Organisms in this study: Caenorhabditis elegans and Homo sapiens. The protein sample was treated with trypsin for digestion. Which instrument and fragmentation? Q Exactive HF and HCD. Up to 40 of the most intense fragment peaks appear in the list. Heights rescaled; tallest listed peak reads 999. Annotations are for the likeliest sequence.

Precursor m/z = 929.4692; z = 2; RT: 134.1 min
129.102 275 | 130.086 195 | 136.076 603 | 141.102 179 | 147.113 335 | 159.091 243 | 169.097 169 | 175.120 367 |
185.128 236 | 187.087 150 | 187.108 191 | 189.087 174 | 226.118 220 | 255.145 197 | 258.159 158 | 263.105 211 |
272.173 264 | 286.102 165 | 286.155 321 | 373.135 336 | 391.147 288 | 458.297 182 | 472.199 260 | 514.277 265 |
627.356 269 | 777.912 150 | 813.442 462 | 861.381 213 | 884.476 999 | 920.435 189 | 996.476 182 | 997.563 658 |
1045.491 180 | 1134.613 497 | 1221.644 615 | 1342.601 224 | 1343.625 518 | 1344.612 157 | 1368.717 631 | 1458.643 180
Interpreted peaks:
175.120	y1 +R
272.173	y2 +P
514.277	y4 +NQ
627.356	y5 +I
813.442	y6 +W
884.476	y7 +A
997.563	y8 +L
1134.613	y9 +H
1221.644	y10 +S
1368.717	y11 +F
777.912	y13^2 +SV
189.087	b2 +ST
391.147	b4 +DS
861.381	b8
1045.491	b10 +LA
255.145	y2-NH3
286.102	b3-H2O
373.135	b4-H2O
472.199	b5-H2O
169.097	internal SV-H2O
185.128	internal LA
187.108	internal SV
226.118	internal QP
159.091	W immonium
Possible identities:
  STDSVFSHLAWINQPR (confident, 99%)
Modifications: none | Elemental formula: C83H124N24O25 | Theoretical neutral mass: 1856.9169 Da | Precursor mass error: +3.7 ppm | Explained intensity: 66% | Bonds covered: 13 of 15 | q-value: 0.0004 | Precursor neutral mass: 1856.924 Da | Termini: one end was not made by the enzyme